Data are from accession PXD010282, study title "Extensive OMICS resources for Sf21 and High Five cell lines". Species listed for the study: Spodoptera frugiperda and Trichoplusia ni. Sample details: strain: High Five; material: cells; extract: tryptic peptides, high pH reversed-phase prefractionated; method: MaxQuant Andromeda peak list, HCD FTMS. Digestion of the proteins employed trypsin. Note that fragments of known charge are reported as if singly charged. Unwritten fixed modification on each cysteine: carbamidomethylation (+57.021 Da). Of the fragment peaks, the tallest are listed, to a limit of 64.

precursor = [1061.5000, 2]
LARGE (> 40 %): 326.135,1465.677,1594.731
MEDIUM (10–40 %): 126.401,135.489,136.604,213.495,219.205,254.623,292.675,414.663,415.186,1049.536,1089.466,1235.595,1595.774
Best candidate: EVDAIETEWNESRTDSIK, probability 0.90
Error: -0.4 ppm
Bonds covered: 5 of 17
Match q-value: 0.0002
Source protein: ATP synthase subunit b (LOC113502221, A0A7E5WGH6)
Residues: 120-137
Species: Trichoplusia ni
Precursor neutral mass: 2120.985 Da
Order not fixed by the main ion series: E1-A4, T7-E8, N10-K18
Peak assignments: 326.14 = b3-H2O; 415.19 = b4; 1049.54 = y9; 1235.60 = y10; 1465.68 = y12; 1594.73 = y13